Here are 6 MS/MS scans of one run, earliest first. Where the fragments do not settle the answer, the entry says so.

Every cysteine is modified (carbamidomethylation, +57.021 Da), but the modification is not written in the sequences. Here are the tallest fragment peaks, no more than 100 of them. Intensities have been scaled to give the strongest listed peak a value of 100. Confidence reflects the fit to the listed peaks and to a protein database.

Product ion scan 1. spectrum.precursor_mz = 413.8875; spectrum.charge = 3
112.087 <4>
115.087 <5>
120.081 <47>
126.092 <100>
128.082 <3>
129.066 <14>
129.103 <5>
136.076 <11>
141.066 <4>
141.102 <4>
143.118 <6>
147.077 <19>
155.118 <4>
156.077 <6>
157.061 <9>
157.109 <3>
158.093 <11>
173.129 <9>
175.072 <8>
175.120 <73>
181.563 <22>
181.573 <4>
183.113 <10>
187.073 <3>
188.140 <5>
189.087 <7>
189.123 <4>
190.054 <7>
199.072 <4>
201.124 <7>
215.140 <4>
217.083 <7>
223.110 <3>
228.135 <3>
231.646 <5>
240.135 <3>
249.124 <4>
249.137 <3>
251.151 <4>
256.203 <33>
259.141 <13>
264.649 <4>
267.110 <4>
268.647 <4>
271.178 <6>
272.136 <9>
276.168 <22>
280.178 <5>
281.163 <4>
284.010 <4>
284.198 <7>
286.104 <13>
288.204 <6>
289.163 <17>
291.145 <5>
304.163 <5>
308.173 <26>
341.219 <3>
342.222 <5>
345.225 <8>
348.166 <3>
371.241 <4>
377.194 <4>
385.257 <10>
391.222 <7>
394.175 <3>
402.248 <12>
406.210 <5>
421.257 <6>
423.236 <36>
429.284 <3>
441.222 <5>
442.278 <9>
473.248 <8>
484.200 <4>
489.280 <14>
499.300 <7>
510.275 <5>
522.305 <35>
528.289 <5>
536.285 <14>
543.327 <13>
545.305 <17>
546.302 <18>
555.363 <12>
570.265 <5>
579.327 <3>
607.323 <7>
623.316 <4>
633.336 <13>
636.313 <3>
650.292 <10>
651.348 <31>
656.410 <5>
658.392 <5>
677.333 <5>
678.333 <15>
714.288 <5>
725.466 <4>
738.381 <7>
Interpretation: K(ac)HIDASGSINR (near certain)
Order taken from the database: K1-H2
Assigned peaks:
| m/z | ion |
|---|---|
| 112.09 | imm R-17 |
| 126.09 | imm K(ac)-17 |
| 143.12 | a1 |
| 157.11 | y1-18 |
| 158.09 | y1-17 |
| 175.12 | y1 |
| 264.65 | y5-18(2+) |
| 268.65 | b4(2+) |
| 272.14 | y2-17 |
| 280.18 | a2 |
| 289.16 | y2 |
| 291.15 | b2-17 |
| 304.16 | b5(2+) |
| 308.17 | b2 |
| 402.25 | y3 |
| 421.26 | b3 |
| 489.28 | y4 |
| 528.29 | y5-18 |
| 536.29 | b4 |
| 546.30 | y5 |
| 579.33 | a5 |
| 607.32 | b5 |
| 633.34 | y6 |
| 677.33 | b6-17 |

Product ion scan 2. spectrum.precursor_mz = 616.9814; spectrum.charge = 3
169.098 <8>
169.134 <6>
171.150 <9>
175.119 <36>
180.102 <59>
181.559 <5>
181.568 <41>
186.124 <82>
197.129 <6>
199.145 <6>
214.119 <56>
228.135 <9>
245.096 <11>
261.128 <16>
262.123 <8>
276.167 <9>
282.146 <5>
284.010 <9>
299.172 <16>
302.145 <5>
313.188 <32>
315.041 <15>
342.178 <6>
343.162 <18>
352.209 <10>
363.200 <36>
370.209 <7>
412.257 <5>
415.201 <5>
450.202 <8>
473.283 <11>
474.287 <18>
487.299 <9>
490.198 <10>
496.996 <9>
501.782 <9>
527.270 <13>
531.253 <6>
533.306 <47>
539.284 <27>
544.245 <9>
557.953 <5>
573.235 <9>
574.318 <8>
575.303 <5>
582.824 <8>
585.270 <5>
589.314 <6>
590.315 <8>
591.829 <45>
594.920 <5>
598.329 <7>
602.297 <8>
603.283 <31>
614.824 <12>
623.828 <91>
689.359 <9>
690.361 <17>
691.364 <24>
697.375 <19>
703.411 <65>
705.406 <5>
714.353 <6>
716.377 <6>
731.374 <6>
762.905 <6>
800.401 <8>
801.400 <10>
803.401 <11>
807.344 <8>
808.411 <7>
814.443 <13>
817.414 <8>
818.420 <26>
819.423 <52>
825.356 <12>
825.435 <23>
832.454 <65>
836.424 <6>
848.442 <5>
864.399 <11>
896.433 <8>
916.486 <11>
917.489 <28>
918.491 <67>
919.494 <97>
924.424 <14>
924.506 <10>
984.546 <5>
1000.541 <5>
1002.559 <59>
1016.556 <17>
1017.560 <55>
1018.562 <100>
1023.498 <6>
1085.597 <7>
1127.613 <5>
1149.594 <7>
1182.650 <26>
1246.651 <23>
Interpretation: GRETMYSVVQK(ac)SQHR picked at isotope +1 (likely)
Assigned peaks:
| m/z | ion |
|---|---|
| 175.12 | y1 |
| 527.27 | y4 |
| 697.38 | y5 |
| 807.34 | b7-18 |
| 808.41 | y6-17 |
| 825.36 | b7 |
| 825.44 | y6 |
| 896.43 | a8 |
| 924.42 | b8 |
| 924.51 | y7 |
| 1023.50 | b9 |

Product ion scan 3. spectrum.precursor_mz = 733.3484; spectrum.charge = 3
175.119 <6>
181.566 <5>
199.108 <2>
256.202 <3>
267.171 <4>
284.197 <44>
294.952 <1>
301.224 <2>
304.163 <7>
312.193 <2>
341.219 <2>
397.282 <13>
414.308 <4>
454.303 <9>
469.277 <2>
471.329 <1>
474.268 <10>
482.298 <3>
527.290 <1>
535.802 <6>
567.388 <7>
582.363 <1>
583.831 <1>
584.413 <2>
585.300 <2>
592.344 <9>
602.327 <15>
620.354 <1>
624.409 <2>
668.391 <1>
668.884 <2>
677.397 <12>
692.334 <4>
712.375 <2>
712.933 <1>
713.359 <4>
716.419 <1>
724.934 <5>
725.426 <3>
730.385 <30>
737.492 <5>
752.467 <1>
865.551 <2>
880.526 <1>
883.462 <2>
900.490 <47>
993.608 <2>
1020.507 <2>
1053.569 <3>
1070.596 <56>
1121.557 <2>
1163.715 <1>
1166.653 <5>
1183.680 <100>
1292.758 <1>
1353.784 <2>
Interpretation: unknown

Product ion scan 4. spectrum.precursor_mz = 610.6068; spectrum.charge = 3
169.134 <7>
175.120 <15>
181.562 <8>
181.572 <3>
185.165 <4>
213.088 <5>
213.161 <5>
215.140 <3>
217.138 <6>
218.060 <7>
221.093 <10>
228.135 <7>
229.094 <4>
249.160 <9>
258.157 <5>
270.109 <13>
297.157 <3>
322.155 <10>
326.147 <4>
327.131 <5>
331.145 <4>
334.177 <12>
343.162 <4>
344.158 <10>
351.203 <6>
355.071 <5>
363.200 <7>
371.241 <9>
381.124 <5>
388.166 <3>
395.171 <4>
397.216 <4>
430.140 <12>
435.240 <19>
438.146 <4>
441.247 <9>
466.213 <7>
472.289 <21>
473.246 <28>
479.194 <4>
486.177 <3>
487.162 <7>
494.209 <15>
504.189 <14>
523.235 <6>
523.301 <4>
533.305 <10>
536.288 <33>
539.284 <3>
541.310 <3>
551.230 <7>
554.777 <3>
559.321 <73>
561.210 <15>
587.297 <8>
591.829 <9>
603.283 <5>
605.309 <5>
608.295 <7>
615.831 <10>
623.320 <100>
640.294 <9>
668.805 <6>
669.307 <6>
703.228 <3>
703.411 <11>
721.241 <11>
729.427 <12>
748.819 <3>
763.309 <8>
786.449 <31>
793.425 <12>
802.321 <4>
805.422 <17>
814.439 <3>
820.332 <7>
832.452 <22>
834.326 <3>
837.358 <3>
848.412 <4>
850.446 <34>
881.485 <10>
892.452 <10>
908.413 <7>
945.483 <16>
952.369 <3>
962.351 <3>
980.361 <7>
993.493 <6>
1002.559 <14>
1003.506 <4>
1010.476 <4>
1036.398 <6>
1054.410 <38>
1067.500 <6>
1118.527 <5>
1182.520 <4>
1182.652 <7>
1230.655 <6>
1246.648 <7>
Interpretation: YGICGPN(deam)GCGK(ac)STLM(ox)R (very likely)
Organism: Saccharomyces cerevisiae
Order taken from the database: Y1-G2
Assigned peaks:
| m/z | ion |
|---|---|
| 175.12 | y1 |
| 221.09 | b2 |
| 258.16 | y2-64 |
| 270.11 | int GPN(deam) |
| 322.16 | y2 |
| 327.13 | int GPN(deam)G |
| 331.15 | int GIC |
| 334.18 | b3 |
| 371.24 | y3-64 |
| 388.17 | int CGK(ac) |
| 397.22 | y6(2+) |
| 430.14 | int CGPN(deam) |
| 435.24 | y3 |
| 466.21 | a4 |
| 472.29 | y4-64 |
| 487.16 | int PN(deam)GCG |
| 494.21 | b4 |
| 523.24 | a5 |
| 536.29 | y4 |
| 551.23 | b5 |
| 559.32 | y5-64 |
| 605.31 | y5-18 |
| 608.30 | y11-64(2+) |
| 623.32 | y5 |
| 640.29 | y11(2+) |
| 668.81 | y12(2+) |
| 669.31 | y12(2+)+i |
| 729.43 | y6-64 |
| 748.82 | y13(2+) |
| 763.31 | b7 |
| 786.45 | y7-64 |
| 793.43 | y6 |
| 802.32 | b8-18 |
| 820.33 | b8 |
| 850.45 | y7 |
| 952.37 | a9 |
| 962.35 | b9-18 |
| 980.36 | b9 |
| 1003.51 | y9-64 |
| 1010.48 | y8 |
| 1067.50 | y9 |
| 1118.53 | y10-64 |
| 1182.52 | y10 |

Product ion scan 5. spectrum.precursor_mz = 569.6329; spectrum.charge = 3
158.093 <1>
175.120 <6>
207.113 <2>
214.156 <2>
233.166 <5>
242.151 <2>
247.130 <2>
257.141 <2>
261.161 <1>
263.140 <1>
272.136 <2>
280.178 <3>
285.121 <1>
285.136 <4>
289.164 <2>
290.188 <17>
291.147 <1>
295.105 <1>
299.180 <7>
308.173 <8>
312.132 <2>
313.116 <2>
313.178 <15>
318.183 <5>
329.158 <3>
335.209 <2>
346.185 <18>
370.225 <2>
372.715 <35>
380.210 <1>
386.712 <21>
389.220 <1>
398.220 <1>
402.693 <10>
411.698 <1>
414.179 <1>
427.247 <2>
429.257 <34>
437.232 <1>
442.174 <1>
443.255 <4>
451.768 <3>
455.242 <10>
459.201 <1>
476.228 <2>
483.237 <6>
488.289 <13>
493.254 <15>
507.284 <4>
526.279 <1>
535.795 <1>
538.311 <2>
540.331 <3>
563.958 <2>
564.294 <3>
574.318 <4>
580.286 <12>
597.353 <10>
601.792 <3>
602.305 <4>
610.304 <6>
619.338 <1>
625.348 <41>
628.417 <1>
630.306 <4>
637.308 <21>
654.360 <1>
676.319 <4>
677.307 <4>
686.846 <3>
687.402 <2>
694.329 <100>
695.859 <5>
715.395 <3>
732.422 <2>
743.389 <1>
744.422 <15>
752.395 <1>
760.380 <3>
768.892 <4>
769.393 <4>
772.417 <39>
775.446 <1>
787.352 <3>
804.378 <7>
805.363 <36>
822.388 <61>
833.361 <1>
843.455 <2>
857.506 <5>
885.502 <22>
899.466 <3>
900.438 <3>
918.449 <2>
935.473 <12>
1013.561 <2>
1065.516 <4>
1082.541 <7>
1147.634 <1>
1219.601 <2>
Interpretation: K(ac)FK(ac)HFIQGGSFGNR (very likely)
Order taken from the database: none
Assigned peaks:
| m/z | ion |
|---|---|
| 158.09 | y1-17 |
| 175.12 | y1 |
| 214.16 | int IQ-28 |
| 233.17 | int FI-28 |
| 242.15 | int IQ |
| 247.13 | y4(2+) |
| 257.14 | int HF-28 |
| 261.16 | int FI |
| 272.14 | y2-17 |
| 280.18 | int K(ac)H-28 |
| 285.14 | int HF |
| 289.16 | y2 |
| 290.19 | a2 |
| 308.17 | int K(ac)H |
| 313.18 | b4(2+) |
| 318.18 | b2 |
| 329.16 | y3-17 |
| 346.19 | y3 |
| 386.71 | b5(2+) |
| 389.22 | int FIQ |
| 398.22 | int HFI |
| 402.69 | y8-18(2+) |
| 411.70 | y8(2+) |
| 443.26 | b6(2+) |
| 455.24 | int FK(ac)H |
| 476.23 | y4-17 |
| 488.29 | b3 |
| 493.25 | y4 |
| 507.28 | b7(2+) |
| 526.28 | int HFIQ |
| 535.80 | b8(2+) |
| 563.96 | parent-17(3+) |
| 564.29 | parent-17(3+)+i |
| 580.29 | y5 |
| 597.35 | a4 |
| 601.79 | y11-17(2+) |
| 610.30 | y11(2+) |
| 625.35 | b4 |
| 637.31 | y6 |
| 676.32 | y7-18 |
| 677.31 | y7-17 |
| 686.85 | y12-17(2+) |
| 694.33 | y7 |
| 744.42 | a5 |
| 760.38 | y13-17(2+) |
| 768.89 | y13(2+) |
| 769.39 | y13(2+)+i |
| 772.42 | b5 |
| 804.38 | y8-18 |
| 805.36 | y8-17 |
| 822.39 | y8 |
| 857.51 | a6 |
| 885.50 | b6 |
| 918.45 | y9-17 |
| 935.47 | y9 |
| 1013.56 | b7 |
| 1065.52 | y10-17 |
| 1082.54 | y10 |
| 1219.60 | y11 |

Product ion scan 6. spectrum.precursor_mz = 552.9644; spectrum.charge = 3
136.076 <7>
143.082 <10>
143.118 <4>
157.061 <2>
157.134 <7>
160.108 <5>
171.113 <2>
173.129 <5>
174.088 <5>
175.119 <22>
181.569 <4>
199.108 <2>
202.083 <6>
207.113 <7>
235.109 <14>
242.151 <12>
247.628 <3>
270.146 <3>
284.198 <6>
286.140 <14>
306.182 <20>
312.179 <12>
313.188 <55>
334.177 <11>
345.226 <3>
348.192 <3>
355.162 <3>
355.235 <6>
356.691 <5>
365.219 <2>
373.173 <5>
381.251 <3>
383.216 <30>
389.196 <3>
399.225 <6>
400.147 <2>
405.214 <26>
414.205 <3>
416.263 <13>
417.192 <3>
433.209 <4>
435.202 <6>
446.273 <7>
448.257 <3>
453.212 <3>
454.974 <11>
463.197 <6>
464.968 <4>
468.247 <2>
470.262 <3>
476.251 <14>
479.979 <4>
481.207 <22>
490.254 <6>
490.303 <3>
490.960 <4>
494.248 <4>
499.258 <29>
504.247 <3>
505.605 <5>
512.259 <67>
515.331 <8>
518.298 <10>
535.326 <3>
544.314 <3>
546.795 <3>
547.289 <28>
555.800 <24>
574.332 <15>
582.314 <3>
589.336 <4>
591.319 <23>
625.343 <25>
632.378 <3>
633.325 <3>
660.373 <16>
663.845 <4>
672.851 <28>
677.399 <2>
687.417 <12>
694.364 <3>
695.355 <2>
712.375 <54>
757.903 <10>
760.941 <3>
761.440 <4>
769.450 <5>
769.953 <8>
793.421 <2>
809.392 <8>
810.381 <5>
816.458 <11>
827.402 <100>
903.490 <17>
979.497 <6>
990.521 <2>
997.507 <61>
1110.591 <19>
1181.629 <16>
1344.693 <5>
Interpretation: AAK(ac)YAIK(ac)DSIEAHR (very likely)
Organism: Saccharomyces cerevisiae
Order taken from the database: none
Assigned peaks:
| m/z | ion |
|---|---|
| 136.08 | imm Y |
| 143.08 | b2 |
| 143.12 | imm K(ac) |
| 175.12 | y1 |
| 207.11 | int YA-28 |
| 235.11 | int YA |
| 242.15 | int AK(ac) |
| 247.63 | y4-18(2+) |
| 284.20 | int IK(ac) |
| 286.14 | int K(ac)D |
| 306.18 | int K(ac)Y-28 |
| 312.18 | y2 |
| 313.19 | b3 |
| 334.18 | int K(ac)Y |
| 348.19 | int YAI |
| 355.16 | int K(ac)DS-18 |
| 355.24 | int AIK(ac) |
| 356.69 | y6(2+) |
| 373.17 | int K(ac)DS |
| 383.22 | y3 |
| 399.23 | int IK(ac)D |
| 405.21 | int AK(ac)Y |
| 414.21 | y7(2+) |
| 448.26 | a4 |
| 470.26 | int AIK(ac)D |
| 476.25 | b4 |
| 490.25 | y8-18(2+) |
| 494.25 | y4-18 |
| 499.26 | y8(2+) |
| 505.61 | y12(3+) |
| 512.26 | y4 |
| 518.30 | int K(ac)YAI |
| 546.80 | y9-18(2+) |
| 547.29 | b5 |
| 555.80 | y9(2+) |
| 582.31 | y10-18(2+) |
| 591.32 | y10(2+) |
| 625.34 | y5 |
| 632.38 | a6 |
| 660.37 | b6 |
| 663.85 | y11-18(2+) |
| 672.85 | y11(2+) |
| 694.36 | y6-18 |
| 695.36 | y6-17 |
| 712.38 | y6 |
| 757.90 | y12(2+) |
| 793.42 | y13(2+) |
| 809.39 | y7-18 |
| 810.38 | y7-17 |
| 827.40 | y7 |
| 979.50 | y8-18 |
| 997.51 | y8 |
| 1110.59 | y9 |
| 1181.63 | y10 |
| 1344.69 | y11 |

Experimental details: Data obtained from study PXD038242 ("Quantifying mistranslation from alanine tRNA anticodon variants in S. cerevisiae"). The material is from Saccharomyces cerevisiae. Bead-beating lysis, reduction/alkylation, LysC digestion (or Sulfo-NHS acetylation plus trypsin for Lys variants), C18 stage-tip desalting; C18 nanoLC 95-min gradient, Orbitrap Eclipse data-dependent HCD MS/MS. Conditions of this sample: material: cells; medium: medium lacking leucine and uracil. Peptides were produced with trypsin as the protease. Instrument and fragmentation method: Orbitrap Eclipse, HCD.